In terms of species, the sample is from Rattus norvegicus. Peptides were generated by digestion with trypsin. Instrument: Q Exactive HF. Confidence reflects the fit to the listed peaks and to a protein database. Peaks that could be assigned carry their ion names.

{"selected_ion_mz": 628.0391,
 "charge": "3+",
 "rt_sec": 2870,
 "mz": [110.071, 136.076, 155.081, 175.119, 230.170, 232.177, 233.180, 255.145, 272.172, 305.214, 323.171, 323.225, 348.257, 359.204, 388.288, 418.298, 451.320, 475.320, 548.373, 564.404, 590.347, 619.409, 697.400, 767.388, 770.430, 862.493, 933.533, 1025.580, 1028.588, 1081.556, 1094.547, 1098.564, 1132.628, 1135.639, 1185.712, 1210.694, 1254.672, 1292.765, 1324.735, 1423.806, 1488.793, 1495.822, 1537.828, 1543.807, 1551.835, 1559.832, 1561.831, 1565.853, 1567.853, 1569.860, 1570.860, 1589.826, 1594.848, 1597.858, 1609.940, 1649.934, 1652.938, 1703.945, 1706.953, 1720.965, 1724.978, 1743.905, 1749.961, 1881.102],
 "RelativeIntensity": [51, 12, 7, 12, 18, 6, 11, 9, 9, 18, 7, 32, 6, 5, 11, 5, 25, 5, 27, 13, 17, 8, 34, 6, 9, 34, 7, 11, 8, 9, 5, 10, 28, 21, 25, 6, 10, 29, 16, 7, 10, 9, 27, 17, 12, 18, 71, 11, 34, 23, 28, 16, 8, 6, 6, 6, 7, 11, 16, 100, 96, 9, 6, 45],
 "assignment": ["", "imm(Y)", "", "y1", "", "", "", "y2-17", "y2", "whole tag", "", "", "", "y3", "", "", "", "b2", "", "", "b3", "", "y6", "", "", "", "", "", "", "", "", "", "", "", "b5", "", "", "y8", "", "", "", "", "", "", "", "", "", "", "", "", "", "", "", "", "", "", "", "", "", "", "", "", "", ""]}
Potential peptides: {"(+304.21)-GLDYK(+304.21)PIQSPR": 0.90}
Monoisotopic mass: 1881.0969 Da
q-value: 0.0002
Protein: RCG51764, isoform CRA_e (rCG_51764, A6K3C3)
Protein's organism: Rattus norvegicus
Precursor neutral mass: 1881.095 Da
Residues whose order the peaks leave open: G1-L2, Y4-K5, P6-Q8